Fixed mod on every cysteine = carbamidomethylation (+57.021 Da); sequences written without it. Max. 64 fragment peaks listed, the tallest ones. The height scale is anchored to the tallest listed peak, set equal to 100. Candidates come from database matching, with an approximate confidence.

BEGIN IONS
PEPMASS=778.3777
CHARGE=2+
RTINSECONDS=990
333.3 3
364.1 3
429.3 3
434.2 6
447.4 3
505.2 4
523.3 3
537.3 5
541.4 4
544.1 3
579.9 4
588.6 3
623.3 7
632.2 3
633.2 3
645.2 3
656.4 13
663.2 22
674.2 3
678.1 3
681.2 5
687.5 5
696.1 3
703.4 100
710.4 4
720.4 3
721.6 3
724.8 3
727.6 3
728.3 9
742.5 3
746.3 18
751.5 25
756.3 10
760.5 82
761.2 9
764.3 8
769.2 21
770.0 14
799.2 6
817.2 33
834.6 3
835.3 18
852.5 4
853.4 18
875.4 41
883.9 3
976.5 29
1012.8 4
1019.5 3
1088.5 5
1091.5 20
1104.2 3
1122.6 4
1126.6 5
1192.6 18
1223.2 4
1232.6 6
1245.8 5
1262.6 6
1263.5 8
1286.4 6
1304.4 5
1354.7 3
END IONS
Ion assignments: 333.3 (y3), 434.2 (y4), 505.2 (y5), 703.4 (y7), 875.4 (y9), 976.5 (y10), 1091.5 (y11), 1192.6 (y12), 1263.5 (y13), 364.1 (b3), 681.2 (b6), 853.4 (b8), 1122.6 (b11), 663.2 (b6-H2O), 764.3 (b7-H2O), 835.3 (b8-H2O), 769.2 (parent-H2O²⁺)
Peptide call: EYATDTTAPTATVSK (confidence 99%)
Formula: C66H106N16O27 | Monoisotopic mass: 1554.7413 Da | Precursor error: -0.3 ppm | Share of listed intensity explained: 48% | Bond coverage: 9 of 14 | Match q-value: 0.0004 | Peptide ends: one end was not made by the enzyme

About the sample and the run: Organisms in this study: Acetobacterium wieringae and Anaerotignum neopropionicum DSM 3847. The sample: strain: Acetobacterium wieringae strain JM + Anaerotignum neopropionicum DSM 3847; material: cell pellet; treatment: carbon monoxide with 20 mM acetate; medium: basal medium with 1 mM formate, 0.1 g/L yeast extract, 20 mM acetate, CO/N2/CO2 (50:30:20) headspace; time: day 15; extract: SDS lysate, in-gel trypsin digest; fraction: gel slice 2. The protease used was trypsin. Acquisition: CID on LTQ Orbitrap. MS2 resolution: low (0.5 m/z tolerance).